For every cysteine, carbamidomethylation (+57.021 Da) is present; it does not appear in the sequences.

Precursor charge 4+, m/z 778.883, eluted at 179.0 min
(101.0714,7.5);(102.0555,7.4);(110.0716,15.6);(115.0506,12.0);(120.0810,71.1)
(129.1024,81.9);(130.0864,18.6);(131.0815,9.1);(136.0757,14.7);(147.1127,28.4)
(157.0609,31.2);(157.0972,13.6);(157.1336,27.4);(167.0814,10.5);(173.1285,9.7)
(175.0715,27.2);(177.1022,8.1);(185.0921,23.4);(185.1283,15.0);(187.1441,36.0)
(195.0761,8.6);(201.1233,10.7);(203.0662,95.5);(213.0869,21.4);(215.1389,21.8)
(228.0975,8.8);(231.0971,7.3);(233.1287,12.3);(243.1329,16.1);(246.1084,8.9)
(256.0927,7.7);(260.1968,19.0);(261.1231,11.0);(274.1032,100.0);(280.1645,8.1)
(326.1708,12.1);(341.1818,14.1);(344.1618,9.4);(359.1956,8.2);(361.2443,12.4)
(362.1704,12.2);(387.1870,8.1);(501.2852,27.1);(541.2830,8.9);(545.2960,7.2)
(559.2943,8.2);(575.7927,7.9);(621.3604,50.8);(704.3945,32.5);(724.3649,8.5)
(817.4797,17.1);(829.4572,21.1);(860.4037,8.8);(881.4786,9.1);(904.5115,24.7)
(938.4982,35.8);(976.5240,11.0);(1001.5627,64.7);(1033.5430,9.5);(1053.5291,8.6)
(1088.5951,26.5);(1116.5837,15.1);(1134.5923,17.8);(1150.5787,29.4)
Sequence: SDALETLGFLNHYQMKNPN[Deamidated]GPYPYTLK
Match probability: 0.90
Could also be: none
Modifications: deamidation on N19 | Elemental formula: C142H210N34O43S | Calculated mass: 3111.5012 Da | Explained intensity: 66% | Measured neutral mass: 3111.503 Da
Fragment assignments: 147.1127 = y1, 260.1968 = y2, 361.2443 = y3, 621.3604 = y5, 881.4786 = y7, 938.4982 = y8, 1053.5291 = y9, 1150.5787 = y10, 575.7927 = y10 2+, 203.0662 = b2, 274.1032 = b3, 387.1870 = b4, 129.1024 = y1-H2O, 130.0864 = y1-NH3, 256.0927 = b3-H2O, 175.0715 = a2, 246.1084 = a3, 359.1956 = a4, 157.1336 = int. AL-CO, 185.0921 = int. PN[Deamidated]-CO, 185.1283 = int. AL, 187.1441 = int. TL-CO, 213.0869 = int. PN[Deamidated], 215.1389 = int. TL, 231.0971 = int. ET, 233.1287 = int. PY-CO, 243.1329 = int. LE, 261.1231 = int. PY, 344.1618 = int. PYT-H2O, 362.1704 = int. PYT, 101.0714 = imm Q, 102.0555 = imm E, 110.0716 = imm H, 120.0810 = imm F, 136.0757 = imm Y

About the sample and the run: Sample source (organism): Homo sapiens. Experimental condition: material: peripheral blood mononuclear cells; treatment: inflammatory stimulation plus dexamethasone; extract: nuclear proteins; method: Q Exactive LC-MS/MS. The protease here was trypsin. MS/MS fragmentation: HCD.